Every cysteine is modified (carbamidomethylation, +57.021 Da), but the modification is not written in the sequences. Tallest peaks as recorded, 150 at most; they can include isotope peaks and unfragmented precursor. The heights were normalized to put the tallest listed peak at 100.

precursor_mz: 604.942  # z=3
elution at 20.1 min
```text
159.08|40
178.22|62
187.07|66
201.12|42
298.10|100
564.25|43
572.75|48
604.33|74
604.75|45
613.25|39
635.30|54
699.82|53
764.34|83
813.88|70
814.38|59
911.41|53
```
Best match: GEVEEDKENKEYSEK (90%)
Calculated monoisotopic mass: 1811.8061 Da
Share of listed intensity explained: 46%
Bond coverage: 4 of 14
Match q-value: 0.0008
Order not fixed by the main ion series: G1-E2, D6-K15
Assigned peaks: 159.08 is a2, 187.07 is b2, 635.30 is y10^2+, 699.82 is y11^2+, 764.34 is y12^2+, 813.88 is y13^2+, 814.38 is y13^2+ isotope

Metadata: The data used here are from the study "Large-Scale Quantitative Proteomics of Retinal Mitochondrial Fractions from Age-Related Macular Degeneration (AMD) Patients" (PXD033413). Taxon: Homo sapiens. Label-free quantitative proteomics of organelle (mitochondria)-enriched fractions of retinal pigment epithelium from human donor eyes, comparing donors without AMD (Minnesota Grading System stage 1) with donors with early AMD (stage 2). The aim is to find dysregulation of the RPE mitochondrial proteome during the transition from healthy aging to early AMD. Sample conditions: material: retinal pigment epithelium, organelle-enriched fraction; clinical group: early AMD (Minnesota Grading System stage 2). Enzyme used for proteolysis: trypsin. The measurements were made on Orbitrap Fusion Lumos.